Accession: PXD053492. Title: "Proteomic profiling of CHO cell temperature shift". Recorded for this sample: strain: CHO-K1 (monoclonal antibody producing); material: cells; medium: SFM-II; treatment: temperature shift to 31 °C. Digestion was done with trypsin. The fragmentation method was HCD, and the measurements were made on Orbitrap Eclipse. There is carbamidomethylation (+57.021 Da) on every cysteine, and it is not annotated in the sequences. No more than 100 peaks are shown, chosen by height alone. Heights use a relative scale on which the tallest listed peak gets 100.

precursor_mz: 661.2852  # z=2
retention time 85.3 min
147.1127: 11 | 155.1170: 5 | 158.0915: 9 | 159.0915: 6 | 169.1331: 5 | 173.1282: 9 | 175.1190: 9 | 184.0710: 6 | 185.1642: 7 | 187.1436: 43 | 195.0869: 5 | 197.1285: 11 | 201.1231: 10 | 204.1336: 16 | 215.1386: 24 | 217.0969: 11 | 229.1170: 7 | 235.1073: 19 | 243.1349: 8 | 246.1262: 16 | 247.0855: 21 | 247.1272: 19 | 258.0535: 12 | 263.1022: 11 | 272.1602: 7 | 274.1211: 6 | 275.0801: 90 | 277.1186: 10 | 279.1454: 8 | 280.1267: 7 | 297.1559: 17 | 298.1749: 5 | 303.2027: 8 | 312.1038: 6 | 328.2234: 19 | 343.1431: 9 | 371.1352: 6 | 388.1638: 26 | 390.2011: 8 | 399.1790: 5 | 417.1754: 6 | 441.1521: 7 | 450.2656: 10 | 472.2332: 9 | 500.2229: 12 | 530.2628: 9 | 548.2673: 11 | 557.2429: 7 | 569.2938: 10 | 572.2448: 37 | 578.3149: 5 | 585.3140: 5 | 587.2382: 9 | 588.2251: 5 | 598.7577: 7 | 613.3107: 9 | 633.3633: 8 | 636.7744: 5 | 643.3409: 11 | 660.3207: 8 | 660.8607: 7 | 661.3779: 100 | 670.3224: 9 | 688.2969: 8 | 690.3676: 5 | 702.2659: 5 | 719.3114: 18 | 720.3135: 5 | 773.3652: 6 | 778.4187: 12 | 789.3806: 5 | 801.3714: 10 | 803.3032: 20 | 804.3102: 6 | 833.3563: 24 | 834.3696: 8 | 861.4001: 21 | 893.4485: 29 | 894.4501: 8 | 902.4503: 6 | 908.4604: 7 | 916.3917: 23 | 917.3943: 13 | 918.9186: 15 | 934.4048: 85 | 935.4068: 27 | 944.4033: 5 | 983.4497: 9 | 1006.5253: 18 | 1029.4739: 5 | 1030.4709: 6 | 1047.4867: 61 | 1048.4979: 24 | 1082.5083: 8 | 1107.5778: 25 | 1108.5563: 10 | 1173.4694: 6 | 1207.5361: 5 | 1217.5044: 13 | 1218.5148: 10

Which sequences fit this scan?
NCLTNFHGMDL - 0.99

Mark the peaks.
229.1170: y2-H2O, 247.0855: a2, 247.1272: y2, 258.0535: b2-NH3, 275.0801: b2, 371.1352: b3-NH3, 388.1638: b3, 399.1790: internal-NFH, 417.1754: y4-H2O, 441.1521: internal-HGMD, 500.2229: internal-TNFH, 572.2448: y5, 719.3114: y6, 720.3135: y6 isotope, 833.3563: y7, 916.3917: y8-H2O, 917.3943: y8-H2O isotope, 934.4048: y8, 935.4068: y8 isotope, 944.4033: b8, 1029.4739: y9-H2O, 1030.4709: y9-NH3, 1047.4867: y9, 1048.4979: y9 isotope, 1207.5361: y10